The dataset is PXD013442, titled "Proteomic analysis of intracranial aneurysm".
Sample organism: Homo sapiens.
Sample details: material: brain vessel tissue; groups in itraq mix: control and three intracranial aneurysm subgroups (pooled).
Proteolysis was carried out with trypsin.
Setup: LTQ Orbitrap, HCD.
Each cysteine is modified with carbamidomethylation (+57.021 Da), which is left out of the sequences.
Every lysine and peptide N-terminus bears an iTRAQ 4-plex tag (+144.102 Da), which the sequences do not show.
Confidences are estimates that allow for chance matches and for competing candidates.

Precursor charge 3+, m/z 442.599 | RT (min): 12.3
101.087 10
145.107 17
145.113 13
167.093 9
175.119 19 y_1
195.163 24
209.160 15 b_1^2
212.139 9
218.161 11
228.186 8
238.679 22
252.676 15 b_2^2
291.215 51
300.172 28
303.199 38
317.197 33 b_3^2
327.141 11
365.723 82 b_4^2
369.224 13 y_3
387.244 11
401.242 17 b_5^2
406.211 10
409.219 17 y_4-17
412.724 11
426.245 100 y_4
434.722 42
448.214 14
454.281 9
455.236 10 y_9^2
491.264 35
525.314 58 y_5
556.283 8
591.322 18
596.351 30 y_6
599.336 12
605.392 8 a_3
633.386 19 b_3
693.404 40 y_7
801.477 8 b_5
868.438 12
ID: KSEPAVGPPR, confident, 99%
Molecular formula: C53[13C]6H100N16[15N]2O16 | Explained intensity: 53% | Bond coverage: 8 of 9 | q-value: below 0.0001 | Precursor neutral mass: 1324.775 Da